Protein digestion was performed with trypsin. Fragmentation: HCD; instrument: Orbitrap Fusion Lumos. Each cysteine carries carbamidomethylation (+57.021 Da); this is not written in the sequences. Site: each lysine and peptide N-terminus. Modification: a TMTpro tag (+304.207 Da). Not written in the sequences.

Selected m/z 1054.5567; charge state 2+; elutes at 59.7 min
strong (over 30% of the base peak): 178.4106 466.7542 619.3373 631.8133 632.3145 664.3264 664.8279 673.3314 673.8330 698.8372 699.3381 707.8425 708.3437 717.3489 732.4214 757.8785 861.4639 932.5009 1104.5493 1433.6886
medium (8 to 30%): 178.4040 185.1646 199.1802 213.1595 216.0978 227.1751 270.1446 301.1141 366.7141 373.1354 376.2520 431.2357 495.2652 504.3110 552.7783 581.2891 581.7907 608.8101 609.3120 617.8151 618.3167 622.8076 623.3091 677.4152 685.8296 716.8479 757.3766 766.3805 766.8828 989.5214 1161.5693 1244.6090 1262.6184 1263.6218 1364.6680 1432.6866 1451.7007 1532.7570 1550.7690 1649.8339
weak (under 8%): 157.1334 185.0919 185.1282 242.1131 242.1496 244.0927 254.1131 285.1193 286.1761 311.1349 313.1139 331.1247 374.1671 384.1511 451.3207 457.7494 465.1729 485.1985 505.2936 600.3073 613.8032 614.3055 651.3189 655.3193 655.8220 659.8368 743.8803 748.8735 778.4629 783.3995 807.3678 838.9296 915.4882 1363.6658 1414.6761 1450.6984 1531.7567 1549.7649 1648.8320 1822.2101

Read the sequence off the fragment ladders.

The neutral mass calculated from the precursor m/z 1054.5567 and charge 2+ is 2107.099 Da.

b series, N-terminal residue first, counted from a proton (1.007):
b1 376.2520: +375.2447 = A with the terminal +304.21
b2 504.3110: +128.0590 = Q
b3 619.3373: +115.0263 = D
b4 732.4214: +113.0841 = L/I
b5 861.4639: +129.0425 = E
b6 932.5009: +71.0370 = A
b7 989.5214: +57.0205 = G
b8 1104.5493: +115.0279 = D
b9 1161.5693: +57.0200 = G
b10 1262.6184: +101.0491 = T
b11 1363.6658: +101.0474 = T
b12 1450.6984: +87.0326 = S
b13 1549.7649: +99.0665 = V
b14 1648.8320: +99.0671 = V
How far from the last b ion to MH+ minus water? 441.26 = an unresolved gap

From these steps alone: AQDLEAGDGTTSVV[gap 441.26]. Any L could be I.

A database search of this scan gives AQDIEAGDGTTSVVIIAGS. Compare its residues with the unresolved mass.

IIAGS weighs 441.259, for the gap of 441.26.
The peptide's calculated mass is 2107.097 Da.

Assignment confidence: 99%
Annotated peaks:
mz,ion
861.4639,b5
932.5009,b6
732.4214,b4
1104.5493,b8
619.3373,b3
1433.6886,b12-18 13C
989.5214,b7
1263.6218,b10 13C
1161.5693,b9
1262.6184,b10
1432.6866,b12-18
376.2520,b1
1550.7690,b13 13C
373.1354,EAGD internal
504.3110,b2
216.0978,y3-18
301.1141,AGDG internal
1364.6680,b11 13C
1244.6090,b10-18
244.0927,AGD internal
1648.8320,b14
286.1761,SVV internal
1549.7649,b13
1363.6658,b11
331.1247,GDGT internal
1450.6984,b12
1531.7567,b13-18
242.1496,IAG internal